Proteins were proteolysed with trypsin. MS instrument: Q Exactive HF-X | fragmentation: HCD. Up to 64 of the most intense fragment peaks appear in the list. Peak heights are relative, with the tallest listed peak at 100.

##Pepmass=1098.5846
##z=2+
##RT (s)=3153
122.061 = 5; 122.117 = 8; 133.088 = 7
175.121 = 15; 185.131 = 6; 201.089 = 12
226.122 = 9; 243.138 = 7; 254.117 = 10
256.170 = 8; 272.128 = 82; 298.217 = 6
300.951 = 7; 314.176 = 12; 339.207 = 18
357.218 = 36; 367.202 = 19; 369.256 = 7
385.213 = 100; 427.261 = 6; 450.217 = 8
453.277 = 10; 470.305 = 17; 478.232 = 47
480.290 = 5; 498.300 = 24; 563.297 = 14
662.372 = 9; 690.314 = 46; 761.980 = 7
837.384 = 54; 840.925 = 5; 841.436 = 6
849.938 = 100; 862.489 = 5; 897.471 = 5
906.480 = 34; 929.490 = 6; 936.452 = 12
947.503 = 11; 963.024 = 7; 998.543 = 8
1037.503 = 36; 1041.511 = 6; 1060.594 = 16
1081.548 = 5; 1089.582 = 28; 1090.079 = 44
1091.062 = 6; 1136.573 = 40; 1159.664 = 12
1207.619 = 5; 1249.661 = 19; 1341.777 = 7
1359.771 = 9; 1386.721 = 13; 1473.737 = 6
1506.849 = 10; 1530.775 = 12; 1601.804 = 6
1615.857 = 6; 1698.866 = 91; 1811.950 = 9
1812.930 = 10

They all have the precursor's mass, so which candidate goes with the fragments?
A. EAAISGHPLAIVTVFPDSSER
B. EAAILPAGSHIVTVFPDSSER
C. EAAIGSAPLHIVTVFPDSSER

Best fit: B

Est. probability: 0.99
Peak assignments:
175.121	y_1
185.131	internal AI
201.089	b_2
226.122	internal PAG
254.117	b_3-H2O
256.170	internal AAI
272.128	b_3
298.217	internal AIL
339.207	internal LPAG
357.218	a_4
367.202	b_4-H2O
369.256	internal AAIL
385.213	b_4
450.217	internal PAGSH
470.305	a_5
478.232	y_4
480.290	b_5-H2O
498.300	b_5
563.297	internal PAGSHI
690.314	y_6
837.384	y_7
840.925	y_16-H2O++
849.938	y_16++
897.471	y_17-H2O++
906.480	y_17++
929.490	b_10-H2O
936.452	y_8
947.503	b_10
963.024	y_18++
998.543	y_19++
1037.503	y_9
1060.594	b_11
1089.582	prec-H2O++
1090.079	prec-NH3++
1136.573	y_10
1159.664	b_12
1249.661	y_11
1341.777	b_14-H2O
1359.771	b_14
1386.721	y_12
1506.849	b_15
1530.775	y_14
1601.804	y_15
1698.866	y_16
1811.950	y_17